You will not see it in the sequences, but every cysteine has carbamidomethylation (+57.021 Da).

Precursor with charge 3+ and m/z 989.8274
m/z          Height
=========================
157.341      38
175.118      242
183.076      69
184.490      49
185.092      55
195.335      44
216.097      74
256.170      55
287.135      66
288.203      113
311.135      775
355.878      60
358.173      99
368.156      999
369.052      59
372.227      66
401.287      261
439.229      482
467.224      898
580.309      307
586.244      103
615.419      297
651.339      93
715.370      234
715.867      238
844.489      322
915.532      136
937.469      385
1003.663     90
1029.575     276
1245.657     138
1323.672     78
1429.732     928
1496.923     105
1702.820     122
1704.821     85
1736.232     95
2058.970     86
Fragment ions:
mz,ion
175.118,y1
183.076,b2
185.092,internal PS
216.097,internal SQ
287.135,internal ASQ
288.203,y2
311.135,b3
358.173,internal ASQA
368.156,b4
401.287,y3
439.229,a5
467.224,b5
580.309,b6
586.244,internal PSSENA
615.419,y5
651.339,b7
715.370,y13^2+
715.867,y13^2+ isotope
844.489,y7
915.532,y8
937.469,b10
1029.575,y9
1245.657,y11
1429.732,y13
1702.820,y16
1704.821,b18-H2O
Peptide call: [Gln->pyro-Glu]-QAQGVLASQALSQGSEPSSENANDTIILR 99%
Share of listed intensity explained: 90%
Cleavages seen: 17 of 28
Source protein: RNA-binding protein 10 (RBM10, P98175)
Protein positions: 277-305
Organism: Homo sapiens
Precursor neutral mass: 2966.460 Da
Stretches of unproven order: Q1-A2, S8-A10, L11-Q13, G14-E16, P17-S18, S19-E20, N23-D24, T25-I26

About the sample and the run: The specimen is from Homo sapiens. Sample details: strain: HEK-293; material: cells; method: Q Exactive shotgun LC-MS/MS. The experiment used HCD for fragmentation.